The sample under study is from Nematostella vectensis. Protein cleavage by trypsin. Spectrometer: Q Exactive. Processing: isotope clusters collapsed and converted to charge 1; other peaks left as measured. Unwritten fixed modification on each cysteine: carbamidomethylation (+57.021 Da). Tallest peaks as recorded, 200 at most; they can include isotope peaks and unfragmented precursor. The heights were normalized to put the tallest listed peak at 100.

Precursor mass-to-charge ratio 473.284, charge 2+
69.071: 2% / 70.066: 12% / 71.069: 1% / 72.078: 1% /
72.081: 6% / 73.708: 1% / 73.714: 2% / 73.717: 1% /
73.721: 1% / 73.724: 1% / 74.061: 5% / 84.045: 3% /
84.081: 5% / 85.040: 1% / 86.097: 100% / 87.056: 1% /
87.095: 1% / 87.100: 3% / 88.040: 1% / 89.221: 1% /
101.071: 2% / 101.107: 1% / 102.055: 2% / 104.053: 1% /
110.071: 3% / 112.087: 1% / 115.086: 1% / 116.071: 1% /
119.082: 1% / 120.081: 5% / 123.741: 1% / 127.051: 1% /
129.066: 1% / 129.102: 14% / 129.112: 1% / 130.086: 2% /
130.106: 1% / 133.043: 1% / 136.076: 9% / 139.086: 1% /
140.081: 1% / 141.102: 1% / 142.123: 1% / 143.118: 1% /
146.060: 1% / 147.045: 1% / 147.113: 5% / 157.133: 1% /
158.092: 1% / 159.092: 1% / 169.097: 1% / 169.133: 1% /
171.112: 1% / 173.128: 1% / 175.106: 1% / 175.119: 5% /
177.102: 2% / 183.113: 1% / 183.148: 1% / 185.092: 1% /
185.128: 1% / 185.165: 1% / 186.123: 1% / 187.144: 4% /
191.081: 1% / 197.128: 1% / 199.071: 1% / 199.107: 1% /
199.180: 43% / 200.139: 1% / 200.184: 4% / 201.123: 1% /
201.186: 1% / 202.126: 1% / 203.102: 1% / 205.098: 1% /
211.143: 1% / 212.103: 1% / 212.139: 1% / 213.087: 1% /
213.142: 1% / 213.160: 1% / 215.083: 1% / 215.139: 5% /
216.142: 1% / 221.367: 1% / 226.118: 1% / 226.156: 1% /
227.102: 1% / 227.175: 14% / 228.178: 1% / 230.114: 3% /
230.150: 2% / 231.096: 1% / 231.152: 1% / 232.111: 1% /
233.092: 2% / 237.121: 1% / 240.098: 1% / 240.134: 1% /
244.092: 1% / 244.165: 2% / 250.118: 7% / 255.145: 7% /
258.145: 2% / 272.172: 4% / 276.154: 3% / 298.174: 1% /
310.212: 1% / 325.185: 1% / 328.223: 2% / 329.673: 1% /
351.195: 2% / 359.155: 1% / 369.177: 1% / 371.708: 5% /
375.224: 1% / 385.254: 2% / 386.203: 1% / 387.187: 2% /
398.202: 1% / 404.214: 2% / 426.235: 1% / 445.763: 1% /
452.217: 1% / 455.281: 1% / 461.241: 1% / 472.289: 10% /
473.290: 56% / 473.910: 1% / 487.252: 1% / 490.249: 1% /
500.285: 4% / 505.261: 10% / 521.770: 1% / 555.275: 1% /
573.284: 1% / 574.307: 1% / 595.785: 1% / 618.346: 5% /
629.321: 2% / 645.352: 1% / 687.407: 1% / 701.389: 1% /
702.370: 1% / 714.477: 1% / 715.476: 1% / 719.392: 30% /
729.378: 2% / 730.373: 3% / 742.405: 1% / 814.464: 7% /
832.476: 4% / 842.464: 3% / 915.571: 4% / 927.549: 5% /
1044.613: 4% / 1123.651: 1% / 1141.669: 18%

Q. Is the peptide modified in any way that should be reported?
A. No.

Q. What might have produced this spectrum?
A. ILTLTQEK - 0.99

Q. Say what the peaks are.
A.
ion	m/z
immonium T	74.061
immonium E-18	84.045
immonium K-17	84.081
immonium L/I	86.097
immonium L/I iso1	87.100
immonium Q	101.071
immonium K	101.107
immonium E	102.055
y1-18	129.102
y1-17	130.086
y1-18 iso1	130.106
y1	147.113
LT-28 internal	187.144
LT-18 internal	197.128
a2	199.180
a2 iso1	200.184
a2 iso2	201.186
TQ-18 internal	212.103
LT internal	215.139
LT internal iso1	216.142
b2	227.175
b2 iso1	228.178
TQ internal	230.114
y2-18	258.145
y2	276.154
b3-18	310.212
b3	328.223
y6-18^2+	351.195
TQE internal	359.155
y3-18	386.203
y3-17	387.187
y3	404.214
y4-18	487.252
y4	505.261
y5	618.346
y6-18	701.389
y6-17	702.370
y6	719.392
y7-18	814.464
y7	832.476

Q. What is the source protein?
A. Pyruvate kinase (NEMVEDRAFT_v1g157664, A7RER9), residues 522 to 529.

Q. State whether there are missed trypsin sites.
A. None.

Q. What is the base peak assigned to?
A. That peak, m/z 86.097, is immonium L/I: the immonium ion of leucine or isoleucine.

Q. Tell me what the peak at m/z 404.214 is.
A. mz=404.214; ion=y3; description=the last 3 residues (QEK), charge 1+